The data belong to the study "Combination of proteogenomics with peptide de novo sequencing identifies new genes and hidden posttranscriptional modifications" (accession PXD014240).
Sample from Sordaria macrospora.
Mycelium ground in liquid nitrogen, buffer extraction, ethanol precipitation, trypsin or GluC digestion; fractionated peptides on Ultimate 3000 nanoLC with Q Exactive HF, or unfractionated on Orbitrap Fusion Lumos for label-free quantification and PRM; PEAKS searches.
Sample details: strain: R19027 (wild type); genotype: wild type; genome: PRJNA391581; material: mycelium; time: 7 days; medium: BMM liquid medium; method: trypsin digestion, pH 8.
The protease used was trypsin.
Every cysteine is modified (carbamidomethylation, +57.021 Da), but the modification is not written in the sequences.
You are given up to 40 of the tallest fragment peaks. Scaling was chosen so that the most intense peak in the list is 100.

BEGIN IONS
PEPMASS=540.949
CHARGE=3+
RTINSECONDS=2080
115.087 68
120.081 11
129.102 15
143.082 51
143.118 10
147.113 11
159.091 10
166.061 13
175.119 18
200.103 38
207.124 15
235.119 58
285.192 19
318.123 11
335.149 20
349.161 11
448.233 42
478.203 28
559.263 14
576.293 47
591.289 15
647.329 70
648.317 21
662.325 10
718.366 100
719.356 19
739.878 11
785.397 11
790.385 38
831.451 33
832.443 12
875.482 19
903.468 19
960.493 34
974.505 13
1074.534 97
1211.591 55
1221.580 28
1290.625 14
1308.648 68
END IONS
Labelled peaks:
- y1+, 175.119
- y2+, 335.149
- y3+, 448.233
- y4+, 576.293
- y5+, 647.329
- y6+, 718.366
- y7+, 831.451
- y8+, 960.493
- y9+, 1074.534
- y10+, 1211.591
- y11+, 1308.648
- y13++, 739.878
- b2+, 143.082
- b3+, 200.103
- b8+, 790.385
- b9+, 903.468
- b10+, 974.505
- y2-NH3+, 318.123
- y4-NH3+, 559.263
- y11-H2O+, 1290.625
- a2+, 115.087
- internal-PH-CO, 207.124
- internal-PH, 235.119
- internal-PHN, 349.161
- internal-PHNE, 478.203
- internal-PHNEI, 591.289
- internal-PHNEIA, 662.325
Proposed peptide: AAGLPHNEIAAQICR (99%)
Elemental formula: C68H113N23O21S
Matched intensity: 83%
From protein: Vacuolar proton pump subunit B (SMACR_06242, A0A8S8ZRD6)
Residues: 165-179
Observed mass: 1619.825 Da
Specificity: one end was not made by the enzyme
Order taken from the database: none